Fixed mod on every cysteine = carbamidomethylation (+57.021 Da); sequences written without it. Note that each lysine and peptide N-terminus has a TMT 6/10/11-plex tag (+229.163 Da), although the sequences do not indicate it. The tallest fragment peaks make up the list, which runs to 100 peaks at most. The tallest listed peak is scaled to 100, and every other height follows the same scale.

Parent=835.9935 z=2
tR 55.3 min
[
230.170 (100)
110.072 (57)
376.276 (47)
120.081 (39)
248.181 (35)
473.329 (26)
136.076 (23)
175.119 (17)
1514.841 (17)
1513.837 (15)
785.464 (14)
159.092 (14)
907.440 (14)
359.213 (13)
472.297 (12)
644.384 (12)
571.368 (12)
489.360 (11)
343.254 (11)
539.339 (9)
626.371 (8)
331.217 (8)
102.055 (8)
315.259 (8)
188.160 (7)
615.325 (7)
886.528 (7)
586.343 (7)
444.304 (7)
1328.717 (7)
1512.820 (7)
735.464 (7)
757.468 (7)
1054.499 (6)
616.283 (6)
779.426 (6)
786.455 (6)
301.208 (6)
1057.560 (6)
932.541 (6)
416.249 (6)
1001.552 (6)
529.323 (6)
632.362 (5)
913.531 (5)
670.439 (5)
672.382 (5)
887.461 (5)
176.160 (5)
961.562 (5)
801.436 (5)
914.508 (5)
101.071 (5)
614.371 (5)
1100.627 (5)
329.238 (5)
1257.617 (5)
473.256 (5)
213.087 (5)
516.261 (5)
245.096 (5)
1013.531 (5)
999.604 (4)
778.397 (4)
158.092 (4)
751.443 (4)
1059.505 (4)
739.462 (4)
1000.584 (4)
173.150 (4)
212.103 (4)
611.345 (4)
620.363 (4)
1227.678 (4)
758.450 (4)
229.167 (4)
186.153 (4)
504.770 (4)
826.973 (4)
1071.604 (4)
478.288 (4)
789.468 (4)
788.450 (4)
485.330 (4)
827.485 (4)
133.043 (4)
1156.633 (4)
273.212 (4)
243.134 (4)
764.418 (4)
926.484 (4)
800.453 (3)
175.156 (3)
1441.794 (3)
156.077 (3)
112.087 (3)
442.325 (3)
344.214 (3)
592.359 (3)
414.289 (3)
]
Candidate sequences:
1) ELVVDFLSYK, probability 0.99
Formula: C74[13C]8H129N13[15N]2O21
Share of listed intensity explained: 40%
From protein: Bcl-2-like protein 1 (BCL2L1, Q07817)
Protein positions: 7-16
Organism: Homo sapiens
Matched peaks: 102.055 Imm-E, 120.081 Imm-F, 136.076 Imm-Y, 230.170 cleaved tag, 331.217 a_1, 359.213 b_1, 376.276 y_1, 444.304 a_2, 472.297 b_2, 539.339 y_2, 571.368 b_3, 626.371 y_3, 670.439 b_4, 739.462 y_4, 757.468 a_5, 785.464 b_5, 826.973 parent-H2O^2, 827.485 parent-NH3^2, 886.528 y_5, 914.508 b_6-H2O, 932.541 b_6, 1001.552 y_6, 1100.627 y_7

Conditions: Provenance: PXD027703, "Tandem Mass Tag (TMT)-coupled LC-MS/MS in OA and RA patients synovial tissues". Derived from Homo sapiens. Sample details: run type: fraction series; material: synovial tissue; mixed groups: rheumatoid arthritis pools and osteoarthritis pools; extract: high pH reversed-phase peptide fraction. Cleaved with trypsin. Data were collected with HCD fragmentation on Q Exactive.